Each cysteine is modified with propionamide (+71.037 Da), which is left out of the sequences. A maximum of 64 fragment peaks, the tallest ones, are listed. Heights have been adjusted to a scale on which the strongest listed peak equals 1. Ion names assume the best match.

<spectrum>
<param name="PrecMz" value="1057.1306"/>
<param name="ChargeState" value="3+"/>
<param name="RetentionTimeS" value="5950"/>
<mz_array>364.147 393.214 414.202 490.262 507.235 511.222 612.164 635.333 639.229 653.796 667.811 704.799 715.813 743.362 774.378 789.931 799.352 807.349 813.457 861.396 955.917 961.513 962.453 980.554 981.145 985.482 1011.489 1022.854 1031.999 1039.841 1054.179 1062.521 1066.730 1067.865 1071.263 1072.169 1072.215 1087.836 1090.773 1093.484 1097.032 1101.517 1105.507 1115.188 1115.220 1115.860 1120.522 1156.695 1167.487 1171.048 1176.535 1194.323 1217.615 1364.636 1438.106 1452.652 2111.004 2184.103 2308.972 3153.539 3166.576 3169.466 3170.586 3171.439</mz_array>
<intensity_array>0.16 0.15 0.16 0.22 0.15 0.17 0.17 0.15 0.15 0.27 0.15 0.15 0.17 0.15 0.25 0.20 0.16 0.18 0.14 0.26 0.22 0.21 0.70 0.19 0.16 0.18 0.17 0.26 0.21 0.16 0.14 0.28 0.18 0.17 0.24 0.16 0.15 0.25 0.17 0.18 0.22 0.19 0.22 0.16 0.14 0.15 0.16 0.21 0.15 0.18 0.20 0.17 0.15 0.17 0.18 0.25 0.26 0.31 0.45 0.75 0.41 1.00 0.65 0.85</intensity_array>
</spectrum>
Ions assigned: 774.378 [y6] | 861.396 [y7 +S] | 962.453 [y8 +T] | 1176.535 [y10 +DV] | 1452.652 [y12 +FE] | 2308.972 [b18] | 799.352 [y13-H2O^2]
Possible identities: {"HVLFEDTFFDECYFEDVTSTDTYFK": "60%", "something unlisted": "40%"}
Measured neutral mass: 3168.370 Da

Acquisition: The sample derives from Homo sapiens. Recorded for this sample: material: cerebral cortex; clinical group: Alzheimer disease; extract: sarkosyl-insoluble fraction. Protein digestion was performed with trypsin. Data were collected on timsTOF Pro.